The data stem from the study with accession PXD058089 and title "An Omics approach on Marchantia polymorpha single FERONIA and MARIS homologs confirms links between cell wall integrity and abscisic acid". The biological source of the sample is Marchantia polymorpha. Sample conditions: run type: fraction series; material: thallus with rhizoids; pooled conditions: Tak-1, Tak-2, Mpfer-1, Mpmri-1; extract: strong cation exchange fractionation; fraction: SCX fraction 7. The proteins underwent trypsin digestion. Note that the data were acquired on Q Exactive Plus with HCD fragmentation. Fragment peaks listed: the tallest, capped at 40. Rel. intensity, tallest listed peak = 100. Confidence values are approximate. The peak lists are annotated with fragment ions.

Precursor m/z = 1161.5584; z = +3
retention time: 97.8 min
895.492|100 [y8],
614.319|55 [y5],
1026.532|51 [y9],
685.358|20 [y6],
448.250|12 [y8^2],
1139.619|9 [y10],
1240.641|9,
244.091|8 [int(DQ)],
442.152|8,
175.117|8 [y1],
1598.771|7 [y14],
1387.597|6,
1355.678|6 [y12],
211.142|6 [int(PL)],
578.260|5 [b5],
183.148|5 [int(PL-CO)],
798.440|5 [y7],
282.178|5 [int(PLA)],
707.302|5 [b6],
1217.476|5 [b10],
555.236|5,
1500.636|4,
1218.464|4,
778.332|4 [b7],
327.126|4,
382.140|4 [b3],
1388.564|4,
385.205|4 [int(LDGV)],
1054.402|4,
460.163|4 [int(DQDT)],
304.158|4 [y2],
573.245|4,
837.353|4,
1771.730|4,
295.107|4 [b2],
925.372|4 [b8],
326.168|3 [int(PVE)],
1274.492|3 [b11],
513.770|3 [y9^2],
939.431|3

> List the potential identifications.
YMSPVEAM[Oxidation]EYGLLDGVIDQDTIMPLAPNVER
Conf.: 99%

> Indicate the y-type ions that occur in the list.
y1, y2, y5, y6, y7, y8, y9, y10, y12 and y14.

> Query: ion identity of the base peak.
At m/z 895.492: y8, corresponding to the last 8 residues (PLAPNVER), charge 1+.

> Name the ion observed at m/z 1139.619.
The peak at m/z 1139.619 is the ion y10, which here means the last 10 residues (IMPLAPNVER), charge 1+.